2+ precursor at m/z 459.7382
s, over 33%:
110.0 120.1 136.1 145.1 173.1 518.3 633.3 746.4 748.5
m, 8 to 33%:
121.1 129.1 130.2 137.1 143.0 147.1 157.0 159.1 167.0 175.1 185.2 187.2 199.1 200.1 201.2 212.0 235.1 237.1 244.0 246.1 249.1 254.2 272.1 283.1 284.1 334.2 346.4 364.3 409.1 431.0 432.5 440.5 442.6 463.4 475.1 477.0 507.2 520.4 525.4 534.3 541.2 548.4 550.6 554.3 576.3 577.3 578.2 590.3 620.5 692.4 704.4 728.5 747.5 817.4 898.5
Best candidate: TALDFWR(+10) - 0.99
Modified residues: a heavy SILAC label on R7
Formula: C37[13C]6H61N7[15N]4O11
Theoretical neutral mass: 917.4635 Da
Backbone bonds with an ion: 5 of 6
Interpreted peaks:
746.4	y5
518.3	y3
633.3	y4
120.1	imm(F)
173.1	b2
145.1	a2
185.2	y1
159.1	imm(W)
817.4	y6
747.5	y5 iso1

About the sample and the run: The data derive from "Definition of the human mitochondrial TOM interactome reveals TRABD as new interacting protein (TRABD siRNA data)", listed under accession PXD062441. Sample organism: Homo sapiens. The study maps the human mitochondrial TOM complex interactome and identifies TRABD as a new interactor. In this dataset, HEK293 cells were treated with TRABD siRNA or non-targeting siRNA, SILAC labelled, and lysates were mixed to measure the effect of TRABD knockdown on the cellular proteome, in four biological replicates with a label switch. Sample details: strain: HEK293 Flp-In T-REx; material: whole cell lysate; medium: SILAC DMEM high glucose with 10% dialyzed FBS; time: 72 h after siRNA transfection; silac mix: TRABD siRNA versus non-targeting siRNA. Cleavage enzyme: trypsin. The instrument in this experiment was Orbitrap Ascend; ions were fragmented by HCD. Fragments were measured at unit resolution, so match them within 0.5 m/z.